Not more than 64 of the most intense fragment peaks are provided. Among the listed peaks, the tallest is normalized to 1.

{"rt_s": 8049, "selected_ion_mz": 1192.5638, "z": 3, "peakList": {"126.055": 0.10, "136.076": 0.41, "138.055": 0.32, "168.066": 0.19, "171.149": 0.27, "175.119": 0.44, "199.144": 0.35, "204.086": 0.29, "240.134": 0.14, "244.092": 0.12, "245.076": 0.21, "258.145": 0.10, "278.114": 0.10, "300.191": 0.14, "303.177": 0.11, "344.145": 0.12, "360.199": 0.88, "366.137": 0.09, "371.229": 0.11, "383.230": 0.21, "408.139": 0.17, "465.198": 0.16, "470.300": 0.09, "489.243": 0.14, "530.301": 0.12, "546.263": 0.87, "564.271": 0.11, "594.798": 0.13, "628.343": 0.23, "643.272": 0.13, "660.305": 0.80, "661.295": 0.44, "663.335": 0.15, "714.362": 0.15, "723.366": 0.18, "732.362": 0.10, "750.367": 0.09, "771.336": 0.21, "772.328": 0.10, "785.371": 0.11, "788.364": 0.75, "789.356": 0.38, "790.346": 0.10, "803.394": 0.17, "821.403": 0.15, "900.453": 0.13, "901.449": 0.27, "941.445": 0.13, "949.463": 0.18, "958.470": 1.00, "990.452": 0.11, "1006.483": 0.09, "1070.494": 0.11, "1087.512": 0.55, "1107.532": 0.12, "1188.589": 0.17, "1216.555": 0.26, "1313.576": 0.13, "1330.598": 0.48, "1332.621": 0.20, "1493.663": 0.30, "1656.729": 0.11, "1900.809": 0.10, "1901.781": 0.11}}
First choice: VVTTFDSAQGTVGSLLVDEYYNEEGLQNGEGQR
P(correct): 0.99
PTMs: none | Molecular formula: C153H235N41O58 | Calculated mass: 3574.6700 Da | Mass error: -0.1 ppm | Bond coverage: 23 of 32 | From protein: Protein 4.2 (Epb42, P49222) | Position in protein: 288-320 | Neutral mass: 3574.670 Da
Assigned peaks: 136.08 [Imm-Y], 171.15 [a2], 175.12 [y1], 199.14 [b2], 240.13 [int GTV-18], 244.09 [int NE], 245.08 [int DE], 258.15 [int GTV], 278.11 [int YN], 300.19 [b3], 303.18 [y2], 344.15 [int VDE], 360.20 [y3], 371.23 [int GSLL], 383.23 [b4-18], 408.14 [int DEY], 465.20 [int TTFD], 489.24 [y4], 530.30 [b5-18], 546.26 [y5], 660.31 [y6], 663.34 [b6], 732.36 [b7-18], 750.37 [b7], 771.34 [y7-17], 788.36 [y7], 803.39 [b8-18], 821.40 [b8], 901.45 [y8], 941.45 [y9-17], 949.46 [b9], 958.47 [y9], 1006.48 [b10], 1070.49 [y10-17], 1087.51 [y10], 1107.53 [b11], 1188.59 [b12-18], 1216.56 [y11], 1313.58 [y12-17], 1330.60 [y12], 1493.66 [y13], 1656.73 [y14], 1900.81 [y16]

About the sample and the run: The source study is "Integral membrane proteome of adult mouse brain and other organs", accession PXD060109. The sample material stems from Mus musculus. Recorded for this sample: genotype: wild type; material: lung; extract: integral membrane fraction (carbonate-extracted); time: adult. For digestion, trypsin was used.